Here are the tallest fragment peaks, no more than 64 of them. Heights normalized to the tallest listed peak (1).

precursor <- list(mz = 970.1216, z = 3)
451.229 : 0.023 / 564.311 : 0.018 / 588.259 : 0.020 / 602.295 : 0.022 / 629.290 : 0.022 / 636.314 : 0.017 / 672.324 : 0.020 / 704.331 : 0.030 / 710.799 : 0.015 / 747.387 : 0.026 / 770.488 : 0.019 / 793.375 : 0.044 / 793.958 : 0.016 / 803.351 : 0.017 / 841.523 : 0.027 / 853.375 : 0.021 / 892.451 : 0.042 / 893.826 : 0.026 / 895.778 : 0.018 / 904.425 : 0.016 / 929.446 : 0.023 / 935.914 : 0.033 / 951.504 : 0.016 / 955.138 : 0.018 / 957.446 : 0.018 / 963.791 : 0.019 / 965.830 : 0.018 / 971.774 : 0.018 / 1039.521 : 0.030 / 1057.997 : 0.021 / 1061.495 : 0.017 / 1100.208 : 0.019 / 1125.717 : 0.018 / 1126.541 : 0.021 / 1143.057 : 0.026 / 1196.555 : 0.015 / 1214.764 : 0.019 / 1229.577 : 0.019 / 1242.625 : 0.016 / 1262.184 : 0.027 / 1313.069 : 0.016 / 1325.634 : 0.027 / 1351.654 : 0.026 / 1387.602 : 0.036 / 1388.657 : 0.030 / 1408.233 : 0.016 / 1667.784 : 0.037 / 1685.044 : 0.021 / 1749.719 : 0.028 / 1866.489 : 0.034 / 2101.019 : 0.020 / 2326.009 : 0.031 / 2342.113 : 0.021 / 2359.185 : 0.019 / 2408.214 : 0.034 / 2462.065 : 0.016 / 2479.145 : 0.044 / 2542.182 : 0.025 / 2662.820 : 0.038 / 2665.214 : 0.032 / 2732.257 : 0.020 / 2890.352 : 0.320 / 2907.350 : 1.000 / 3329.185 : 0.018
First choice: (-17.03)-QVHPDTGISSKAM(+15.99)GIM(+15.99)NSFVNDIFER [90%]
PTMs: cyclisation to pyroglutamate on the N-terminus, oxidation on M13 and oxidation on M16
Chemical formula: C125H194N34O42S2
Theoretical neutral mass: 2907.3531 Da
Backbone bonds with an ion: 7 of 25
Ions assigned:
- 451.229: y3
- 564.311: y4
- 793.375: y6
- 892.451: y7
- 1039.521: y8
- 1126.541: y9
- 1229.577: b23²⁺
- 1351.654: b13

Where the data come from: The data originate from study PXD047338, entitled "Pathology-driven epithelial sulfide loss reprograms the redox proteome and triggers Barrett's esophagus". Taxonomy: Homo sapiens. Experimental condition: material: esophageal biopsy. Proteins were digested with trypsin. Instrument for these spectra: timsTOF Pro 2.